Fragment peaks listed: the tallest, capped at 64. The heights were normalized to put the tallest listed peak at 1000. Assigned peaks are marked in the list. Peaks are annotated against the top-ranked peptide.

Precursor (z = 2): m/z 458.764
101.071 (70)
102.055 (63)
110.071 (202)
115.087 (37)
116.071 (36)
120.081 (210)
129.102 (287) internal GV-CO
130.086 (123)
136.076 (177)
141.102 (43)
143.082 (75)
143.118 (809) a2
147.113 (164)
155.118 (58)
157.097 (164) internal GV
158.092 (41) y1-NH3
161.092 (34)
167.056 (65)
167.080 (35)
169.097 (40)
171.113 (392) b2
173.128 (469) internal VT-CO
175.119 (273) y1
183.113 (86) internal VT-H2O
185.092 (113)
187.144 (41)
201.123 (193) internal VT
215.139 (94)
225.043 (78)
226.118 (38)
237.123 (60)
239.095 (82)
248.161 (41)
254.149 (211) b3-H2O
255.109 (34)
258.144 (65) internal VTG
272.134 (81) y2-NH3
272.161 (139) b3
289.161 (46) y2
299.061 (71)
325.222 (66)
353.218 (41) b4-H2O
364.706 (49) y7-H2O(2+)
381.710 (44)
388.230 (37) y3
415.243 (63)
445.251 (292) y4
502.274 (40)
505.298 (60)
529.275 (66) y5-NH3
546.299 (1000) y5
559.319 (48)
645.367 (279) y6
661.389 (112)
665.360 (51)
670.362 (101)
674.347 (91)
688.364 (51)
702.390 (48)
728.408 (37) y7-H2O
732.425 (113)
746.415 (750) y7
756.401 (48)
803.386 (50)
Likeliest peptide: AVTVTGVNR, probability 99%
PTMs: none
Monoisotopic mass: 915.5138 Da
Explained intensity: 65%
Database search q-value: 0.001
Order not shown by the fragments: A1-V2

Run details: Sample origin: Drosophila melanogaster. Protein digestion was performed with trypsin. MS2 spectra: HCD, acquired on Q Exactive.